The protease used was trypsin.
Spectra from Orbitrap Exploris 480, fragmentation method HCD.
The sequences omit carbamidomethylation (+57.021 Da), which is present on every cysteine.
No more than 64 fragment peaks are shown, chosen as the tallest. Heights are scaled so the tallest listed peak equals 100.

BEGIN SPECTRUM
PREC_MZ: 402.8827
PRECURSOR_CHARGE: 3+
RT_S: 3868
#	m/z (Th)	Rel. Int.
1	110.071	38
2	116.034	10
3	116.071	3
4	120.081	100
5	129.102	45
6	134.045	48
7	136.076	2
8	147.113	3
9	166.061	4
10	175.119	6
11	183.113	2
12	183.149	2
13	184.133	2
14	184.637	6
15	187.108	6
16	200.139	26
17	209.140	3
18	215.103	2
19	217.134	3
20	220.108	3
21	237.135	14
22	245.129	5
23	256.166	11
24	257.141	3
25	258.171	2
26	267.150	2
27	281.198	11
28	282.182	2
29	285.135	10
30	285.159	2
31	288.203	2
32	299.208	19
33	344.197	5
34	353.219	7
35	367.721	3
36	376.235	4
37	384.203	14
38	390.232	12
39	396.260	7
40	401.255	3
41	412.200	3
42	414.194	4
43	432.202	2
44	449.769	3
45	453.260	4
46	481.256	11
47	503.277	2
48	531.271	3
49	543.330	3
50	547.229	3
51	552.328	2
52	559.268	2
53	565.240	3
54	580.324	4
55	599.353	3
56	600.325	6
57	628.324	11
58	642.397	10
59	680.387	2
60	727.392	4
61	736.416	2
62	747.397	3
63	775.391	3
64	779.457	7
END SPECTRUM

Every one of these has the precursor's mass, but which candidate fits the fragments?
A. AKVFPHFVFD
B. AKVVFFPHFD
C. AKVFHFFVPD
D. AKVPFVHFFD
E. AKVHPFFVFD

D, which is AKVPFVHFFD. For the b and y ions, the match counts are 5 for A, 3 for B, 3 for C, 9 for D and 4 for E.

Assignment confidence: 99%
Annotation: {"imm(H)": 110.071, "y1-H2O": 116.034, "imm(F)": 120.081, "y1": 134.045, "b2-NH3": 183.113, "b2": 200.139, "int(VH-CO)": 209.140, "int(PF-CO)": 217.134, "int(VH)": 237.135, "int(PF)": 245.129, "int(HF-CO)": 257.141, "b3-H2O": 281.198, "b3-NH3": 282.182, "int(HF)": 285.135, "b3": 299.208, "int(VPF)": 344.197, "int(FVH)": 384.203, "b7^2+": 390.232, "b4": 396.260, "int(HFF)": 432.202, "int(PFVH)": 481.256, "int(FVHF)": 531.271, "b5": 543.330, "y4-H2O": 547.229, "y4": 565.240, "int(PFVHF)": 628.324, "b6": 642.397, "int(PFVHFF)": 775.391, "b7": 779.457}